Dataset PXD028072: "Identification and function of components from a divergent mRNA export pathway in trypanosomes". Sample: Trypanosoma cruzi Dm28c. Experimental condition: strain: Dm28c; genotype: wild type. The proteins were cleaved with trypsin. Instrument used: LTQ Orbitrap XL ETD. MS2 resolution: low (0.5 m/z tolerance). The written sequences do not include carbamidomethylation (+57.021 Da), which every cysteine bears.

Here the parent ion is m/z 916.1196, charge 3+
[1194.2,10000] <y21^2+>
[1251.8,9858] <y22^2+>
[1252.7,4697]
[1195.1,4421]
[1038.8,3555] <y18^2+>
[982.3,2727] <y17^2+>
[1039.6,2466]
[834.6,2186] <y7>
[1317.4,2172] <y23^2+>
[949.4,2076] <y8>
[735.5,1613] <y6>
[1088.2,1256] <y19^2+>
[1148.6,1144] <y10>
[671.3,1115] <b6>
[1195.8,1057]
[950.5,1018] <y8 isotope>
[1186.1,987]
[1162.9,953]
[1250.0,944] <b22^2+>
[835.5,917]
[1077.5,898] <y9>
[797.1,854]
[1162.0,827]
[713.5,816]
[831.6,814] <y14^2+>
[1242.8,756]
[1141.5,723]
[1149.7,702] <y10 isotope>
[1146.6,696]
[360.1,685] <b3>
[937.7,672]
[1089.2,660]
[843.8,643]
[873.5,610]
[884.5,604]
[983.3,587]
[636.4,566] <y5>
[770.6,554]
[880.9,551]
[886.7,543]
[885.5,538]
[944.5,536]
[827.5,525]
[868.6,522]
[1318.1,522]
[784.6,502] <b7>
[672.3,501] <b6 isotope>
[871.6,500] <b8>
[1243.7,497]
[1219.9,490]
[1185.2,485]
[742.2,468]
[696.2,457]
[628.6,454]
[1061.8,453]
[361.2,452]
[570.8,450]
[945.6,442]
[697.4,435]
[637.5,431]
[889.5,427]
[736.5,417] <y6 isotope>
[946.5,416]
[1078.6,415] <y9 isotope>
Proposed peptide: IMDPDVISVDHYNVAQDVVQM(+15.99)LTK
Chance of being right: 0.99
Chemical formula: C119H192N30O40S2
Error: +0.6 ppm
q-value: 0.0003
From protein: ATP synthase subunit beta (TCDM_08090, V5B8F9)
Order taken from the database: P4-D5, V9-D10, H11-V14, Q20-L22, T23-K24